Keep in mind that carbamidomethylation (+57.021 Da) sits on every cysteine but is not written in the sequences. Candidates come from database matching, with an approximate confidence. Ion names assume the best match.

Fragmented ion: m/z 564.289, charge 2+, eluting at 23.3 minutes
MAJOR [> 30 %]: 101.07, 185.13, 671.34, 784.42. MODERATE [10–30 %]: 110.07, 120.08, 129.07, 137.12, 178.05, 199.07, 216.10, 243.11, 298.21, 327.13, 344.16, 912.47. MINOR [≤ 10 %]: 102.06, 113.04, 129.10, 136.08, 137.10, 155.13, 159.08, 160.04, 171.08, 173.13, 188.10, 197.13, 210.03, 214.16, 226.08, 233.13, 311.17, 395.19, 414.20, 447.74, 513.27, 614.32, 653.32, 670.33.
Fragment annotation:
185.13 → y1+ +R(+10)
414.20 → y3+ +ND
513.27 → y4+ +V
614.32 → y5+ +T
671.34 → y6+ +G
784.42 → y7+ +I
912.47 → y8+ +Q
216.10 → b2+ +TN
344.16 → b3+ +Q
653.32 → y6-H2O+
447.74 → y8-H2O++
199.07 → b2-NH3+
327.13 → b3-NH3+
188.10 → a2+
159.08 → internal GT
243.11 → internal NQ
101.07 → Imm-Q
Proposed sequence: TNQIGTVNDR(+10) (99%)
Elemental formula: C38[13C]6H76N12[15N]4O18 | Intensity explained: 67% | Bond coverage: 7 of 9 | From protein: IST1 homolog (IST1, P53990) | Protein positions: 138-147 | Measured neutral mass: 1126.563 Da | Stretches of unproven order: T1-N2, N8-D9

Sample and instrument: Sample details: organism: Homo sapiens; hepatitis C virus; strain: Huh7.5; material: cell lysate streptavidin pull-down; extract: biotinylated proteins, streptavidin enrichment, in-gel trypsin digest. Protein digestion was performed with trypsin. The fragmentation method was HCD, and the measurements were made on Q Exactive.